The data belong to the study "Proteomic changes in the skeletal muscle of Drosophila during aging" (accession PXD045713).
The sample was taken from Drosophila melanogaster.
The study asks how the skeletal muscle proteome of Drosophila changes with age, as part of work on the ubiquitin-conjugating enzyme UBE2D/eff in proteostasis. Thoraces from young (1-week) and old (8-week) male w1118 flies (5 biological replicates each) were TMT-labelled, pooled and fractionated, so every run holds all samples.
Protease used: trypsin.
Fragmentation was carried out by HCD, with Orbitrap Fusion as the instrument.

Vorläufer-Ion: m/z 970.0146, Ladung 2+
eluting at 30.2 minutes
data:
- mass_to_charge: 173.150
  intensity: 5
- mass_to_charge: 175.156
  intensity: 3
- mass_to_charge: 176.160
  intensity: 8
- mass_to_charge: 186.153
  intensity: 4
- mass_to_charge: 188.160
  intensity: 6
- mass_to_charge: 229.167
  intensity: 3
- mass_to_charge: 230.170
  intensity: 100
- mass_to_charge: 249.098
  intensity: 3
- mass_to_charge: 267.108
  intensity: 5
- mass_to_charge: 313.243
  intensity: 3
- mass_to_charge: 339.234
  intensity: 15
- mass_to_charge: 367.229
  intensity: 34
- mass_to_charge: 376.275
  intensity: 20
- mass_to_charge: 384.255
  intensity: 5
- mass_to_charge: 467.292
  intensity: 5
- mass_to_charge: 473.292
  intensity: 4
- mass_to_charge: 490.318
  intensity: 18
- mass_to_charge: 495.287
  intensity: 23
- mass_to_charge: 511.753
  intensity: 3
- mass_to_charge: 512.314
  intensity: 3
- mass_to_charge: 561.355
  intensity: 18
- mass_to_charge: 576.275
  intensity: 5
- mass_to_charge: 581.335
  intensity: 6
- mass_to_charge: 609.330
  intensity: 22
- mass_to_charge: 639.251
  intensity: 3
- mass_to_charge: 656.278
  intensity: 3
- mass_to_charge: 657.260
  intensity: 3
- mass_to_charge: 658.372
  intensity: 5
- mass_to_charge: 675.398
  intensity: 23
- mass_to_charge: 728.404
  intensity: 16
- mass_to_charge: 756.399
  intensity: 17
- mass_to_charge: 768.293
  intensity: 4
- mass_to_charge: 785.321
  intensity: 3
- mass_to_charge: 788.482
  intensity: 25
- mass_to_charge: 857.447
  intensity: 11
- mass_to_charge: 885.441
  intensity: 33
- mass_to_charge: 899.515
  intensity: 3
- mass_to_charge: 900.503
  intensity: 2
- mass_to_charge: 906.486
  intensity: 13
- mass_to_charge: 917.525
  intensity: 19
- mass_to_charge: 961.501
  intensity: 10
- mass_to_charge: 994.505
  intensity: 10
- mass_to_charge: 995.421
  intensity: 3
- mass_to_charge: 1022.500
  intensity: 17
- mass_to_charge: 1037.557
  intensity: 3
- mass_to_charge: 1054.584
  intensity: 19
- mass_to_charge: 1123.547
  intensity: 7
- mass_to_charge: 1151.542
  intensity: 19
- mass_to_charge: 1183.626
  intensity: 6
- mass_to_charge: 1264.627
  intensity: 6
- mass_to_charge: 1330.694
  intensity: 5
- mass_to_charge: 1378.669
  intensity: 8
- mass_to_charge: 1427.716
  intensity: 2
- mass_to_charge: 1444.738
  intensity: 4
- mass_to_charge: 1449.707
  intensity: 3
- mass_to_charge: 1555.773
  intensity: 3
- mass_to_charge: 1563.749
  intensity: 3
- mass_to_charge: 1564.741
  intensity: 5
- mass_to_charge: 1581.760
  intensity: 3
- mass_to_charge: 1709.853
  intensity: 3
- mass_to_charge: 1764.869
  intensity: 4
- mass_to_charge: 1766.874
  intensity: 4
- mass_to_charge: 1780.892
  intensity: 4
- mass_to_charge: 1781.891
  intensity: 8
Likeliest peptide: [TMT6plex]-HQNFEHELNANK[TMT6plex]
Match probability: 99%
Lower-ranked matches: nothing close
Chemical formula: C79[13C]8H133N23[15N]2O25
Precursor error: +1.7 ppm
Intensity explained: 85%
Backbone bonds with an ion: 11 of 11
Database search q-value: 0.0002
Organism: Drosophila melanogaster
Residues the ladder does not order: none
Annotation: 230.170 is whole tag; 249.098 is EH-H2O internal; 267.108 is EH internal; 339.234 is a1; 367.229 is b1; 376.275 is y1; 467.292 is a2; 473.292 is y2-NH3; 490.318 is y2; 495.287 is b2; 511.753 is b6^2+; 561.355 is y3; 576.275 is b7^2+; 581.335 is a3; 609.330 is b3; 658.372 is y4-NH3; 675.398 is y4; 728.404 is a4; 756.399 is b4; 788.482 is y5; 857.447 is a5; 885.441 is b5; 899.515 is y6-H2O; 900.503 is y6-NH3; 917.525 is y6; 961.501 is precursor-NH3^2+; 994.505 is a6; 1022.500 is b6; 1037.557 is y7-NH3; 1054.584 is y7; 1123.547 is a7; 1151.542 is b7; 1183.626 is y8; 1264.627 is b8; 1330.694 is y9; 1378.669 is b9; 1427.716 is y10-NH3; 1444.738 is y10; 1449.707 is b10; 1555.773 is y11-NH3; 1563.749 is b11; 1564.741 is b11 M+1